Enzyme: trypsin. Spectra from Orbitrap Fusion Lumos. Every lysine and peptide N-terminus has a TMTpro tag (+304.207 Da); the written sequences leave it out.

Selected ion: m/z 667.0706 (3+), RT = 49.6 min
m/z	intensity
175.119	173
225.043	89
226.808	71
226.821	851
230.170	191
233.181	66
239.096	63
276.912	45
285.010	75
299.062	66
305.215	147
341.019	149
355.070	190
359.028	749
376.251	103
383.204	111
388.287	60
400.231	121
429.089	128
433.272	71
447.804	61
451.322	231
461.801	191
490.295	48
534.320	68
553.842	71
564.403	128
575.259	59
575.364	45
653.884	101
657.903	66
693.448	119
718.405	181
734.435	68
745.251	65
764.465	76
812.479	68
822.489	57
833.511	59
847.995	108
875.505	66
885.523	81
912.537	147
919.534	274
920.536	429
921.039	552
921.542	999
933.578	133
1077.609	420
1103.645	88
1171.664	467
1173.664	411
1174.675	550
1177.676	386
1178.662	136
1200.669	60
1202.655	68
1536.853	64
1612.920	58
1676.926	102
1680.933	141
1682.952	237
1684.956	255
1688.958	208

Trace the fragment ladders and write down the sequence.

The uncharged mass of the precursor at m/z 667.0706 (3+) is 1998.190 Da.

With water plus a proton (19.018) as the starting point, the y ladder from the C-terminus reads:
y1 451.322: +432.304 = K(+304.21)
y2 564.403: +113.081 = L/I
y3 693.448: +129.045 = E
y4 822.489: +129.041 = E
y? 1077.609: +255.120 = an open gap
Last y ion to whole peptide (MH+): 921.59 = an open gap

Stepping through the b ions from the N-terminus, beginning from a proton (1.007):
b1 376.251: +375.244 = A with the terminal +304.21
b2 490.295: +114.044 = N

Joining the ladders at b 490.295 and y 1077.609: 432.30 = K(+304.21)

Reading, N- to C-terminus: ANK[255.120 Da]EELK (unresolved stretches are given as masses). L stands for leucine or isoleucine, which have the same mass.

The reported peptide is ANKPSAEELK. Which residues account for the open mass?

Gap 255.120 -> PSA (255.122)
The peptide's calculated mass is 1998.193 Da.

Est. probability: 99%
Peaks accounted for: 1077.609 = y7, 451.322 = y1, 461.801 = b3 2+, 718.405 = b8 2+, 305.215 = whole tag, 564.403 = y2, 693.448 = y3, 376.251 = b1, 653.884 = b7 2+, 553.842 = b5 2+, 812.479 = y9 2+, 822.489 = y4, 490.295 = b2